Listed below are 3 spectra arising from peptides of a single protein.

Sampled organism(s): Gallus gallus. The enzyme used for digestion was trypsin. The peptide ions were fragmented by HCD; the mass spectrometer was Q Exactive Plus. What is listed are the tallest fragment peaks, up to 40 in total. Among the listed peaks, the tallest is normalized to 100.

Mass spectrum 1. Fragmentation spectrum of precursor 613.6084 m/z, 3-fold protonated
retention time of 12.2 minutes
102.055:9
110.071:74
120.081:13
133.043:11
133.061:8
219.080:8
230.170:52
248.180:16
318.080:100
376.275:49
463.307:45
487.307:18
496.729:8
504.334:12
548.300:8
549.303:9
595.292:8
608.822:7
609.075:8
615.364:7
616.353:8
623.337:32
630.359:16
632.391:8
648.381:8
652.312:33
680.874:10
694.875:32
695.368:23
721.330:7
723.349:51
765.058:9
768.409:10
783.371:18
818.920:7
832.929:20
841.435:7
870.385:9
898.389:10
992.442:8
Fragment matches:
133.043,immonium C(cam)
230.170,intact tag
376.275,y1
463.307,y2
595.292,b3
623.337,y3
652.312,b4
723.349,b5
783.371,y4
870.385,b6
898.389,y5
Rank 1: [TMT6plex]-DSYGAM[Oxidation]ADC[Carbamidomethyl]C[Carbamidomethyl]SK[TMT6plex], 0.99

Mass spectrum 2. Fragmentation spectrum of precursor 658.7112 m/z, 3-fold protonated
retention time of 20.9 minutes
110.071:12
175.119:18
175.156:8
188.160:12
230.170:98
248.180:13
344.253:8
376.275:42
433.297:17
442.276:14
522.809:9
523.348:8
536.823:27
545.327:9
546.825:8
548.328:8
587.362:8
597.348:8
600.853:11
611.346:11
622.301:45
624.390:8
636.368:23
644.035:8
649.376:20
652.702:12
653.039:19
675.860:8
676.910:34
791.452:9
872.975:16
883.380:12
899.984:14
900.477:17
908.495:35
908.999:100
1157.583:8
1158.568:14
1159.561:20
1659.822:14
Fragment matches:
230.170,intact tag
376.275,y1
546.825,b5(2+)
611.346,b6(2+)
622.301,b3
624.390,y3
652.702,precursor-18(3+)
653.039,precursor-18(3+) isotope
676.910,y7(2+)
791.452,y9(2+)
Rank 1: [TMT6plex]-YNDLK[TMT6plex]EETFK[TMT6plex], 0.99

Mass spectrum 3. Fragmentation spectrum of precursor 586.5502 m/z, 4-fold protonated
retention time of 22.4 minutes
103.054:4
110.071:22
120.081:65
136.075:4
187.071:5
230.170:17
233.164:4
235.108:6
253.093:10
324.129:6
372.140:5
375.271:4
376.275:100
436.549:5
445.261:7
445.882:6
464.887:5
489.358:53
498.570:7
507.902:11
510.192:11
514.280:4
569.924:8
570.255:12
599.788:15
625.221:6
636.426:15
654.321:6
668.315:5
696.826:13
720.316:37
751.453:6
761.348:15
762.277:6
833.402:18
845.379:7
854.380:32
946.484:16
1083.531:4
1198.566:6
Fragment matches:
110.071,immonium H
120.081,immonium F
187.071,internal GE
230.170,intact tag
253.093,internal HD
324.129,internal HGE
376.275,y1
445.261,b2
445.882,b9(3+)
464.887,b10(3+)
489.358,y2
507.902,b11(3+)
569.924,b13(3+)
570.255,b13(3+) isotope
599.788,b8(2+)
636.426,y3
668.315,b9(2+)
696.826,b10(2+)
720.316,b4
751.453,y4
761.348,b11(2+)
833.402,b5
845.379,b13-18(2+)
854.380,b13(2+)
946.484,b6
1198.566,b8
Rank 1: [TMT6plex]-TNC[Carbamidomethyl]DLLHDHGEADFLK[TMT6plex], 0.99

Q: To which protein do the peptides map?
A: Albumin (ALB, P19121).

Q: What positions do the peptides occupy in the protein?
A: YNDLKEETFK (38-47), DSYGAMADCCSK (109-120), TNCDLLHDHGEADFLK (418-433).

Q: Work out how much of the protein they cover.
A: Covered residues: 38/615 (6%).